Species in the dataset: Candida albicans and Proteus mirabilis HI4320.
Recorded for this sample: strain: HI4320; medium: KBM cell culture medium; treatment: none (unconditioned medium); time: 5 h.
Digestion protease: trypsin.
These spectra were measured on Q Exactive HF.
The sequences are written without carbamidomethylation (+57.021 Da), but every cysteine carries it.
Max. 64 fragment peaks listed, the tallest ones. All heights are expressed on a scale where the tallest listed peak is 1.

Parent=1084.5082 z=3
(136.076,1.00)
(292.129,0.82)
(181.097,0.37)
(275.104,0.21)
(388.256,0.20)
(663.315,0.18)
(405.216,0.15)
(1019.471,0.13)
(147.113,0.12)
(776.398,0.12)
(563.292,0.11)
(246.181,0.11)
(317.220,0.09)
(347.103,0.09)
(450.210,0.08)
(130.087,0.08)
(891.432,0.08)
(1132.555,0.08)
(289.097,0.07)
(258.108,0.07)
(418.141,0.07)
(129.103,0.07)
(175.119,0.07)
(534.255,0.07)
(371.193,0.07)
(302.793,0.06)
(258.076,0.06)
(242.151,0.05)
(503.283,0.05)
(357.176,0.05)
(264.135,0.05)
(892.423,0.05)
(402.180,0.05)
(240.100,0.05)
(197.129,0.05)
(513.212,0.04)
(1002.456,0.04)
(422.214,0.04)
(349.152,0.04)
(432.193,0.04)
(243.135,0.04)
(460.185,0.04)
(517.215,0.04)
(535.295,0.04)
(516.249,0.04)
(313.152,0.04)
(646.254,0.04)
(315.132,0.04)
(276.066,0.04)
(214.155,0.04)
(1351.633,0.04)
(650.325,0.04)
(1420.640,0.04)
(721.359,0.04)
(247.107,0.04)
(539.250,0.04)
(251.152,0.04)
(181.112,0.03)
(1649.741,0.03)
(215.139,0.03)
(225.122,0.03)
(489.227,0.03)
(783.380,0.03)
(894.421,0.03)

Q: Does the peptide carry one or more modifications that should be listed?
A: Modifications to report: none.

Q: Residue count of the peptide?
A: A total of 28 residues.

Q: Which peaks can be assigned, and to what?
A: [(147.113, "y1 +K"), (246.181, "y2 +V"), (317.220, "y3 +A"), (388.256, "y4 +A"), (503.283, "y5 +D"), (663.315, "y6 +C"), (776.398, "y7 +I"), (891.432, "y8 +D"), (1019.471, "y9 +Q"), (1132.555, "y10 +I"), (1420.640, "y12 +CQ"), (1649.741, "y14 +TQ"), (292.129, "b2 +YQ"), (405.216, "b3 +L"), (534.255, "b4 +E"), (129.103, "y1-H2O"), (130.087, "y1-NH3"), (243.135, "y5-H2O++"), (1002.456, "y9-NH3"), (275.104, "b2-NH3"), (516.249, "b4-H2O"), (264.135, "a2"), (214.155, "int QL-CO"), (240.100, "int EQ-H2O"), (242.151, "int QL"), (251.152, "int HL"), (258.108, "int EQ"), (276.066, "int CD"), (289.097, "int QC"), (313.152, "int PSQ"), (315.132, "int EQG"), (347.103, "int CDA"), (349.152, "int QGY"), (357.176, "int IQD"), (371.193, "int QLE"), (402.180, "int CQI"), (418.141, "int CDAA"), (450.210, "int PSQH"), (460.185, "int ICDA"), (563.292, "int PSQHL"), (650.325, "int PSQHLS"), (136.076, "Imm-Y")]

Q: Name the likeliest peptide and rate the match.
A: YQLEQGYPSQHLSATQCQIQDICDAAVK - 99%

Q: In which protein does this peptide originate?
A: N-acetylglucosamine regulatory protein (nagC, B4ESI8, Proteus mirabilis), residues 283 to 310.

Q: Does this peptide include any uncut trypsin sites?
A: None.

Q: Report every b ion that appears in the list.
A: b2, b3 and b4.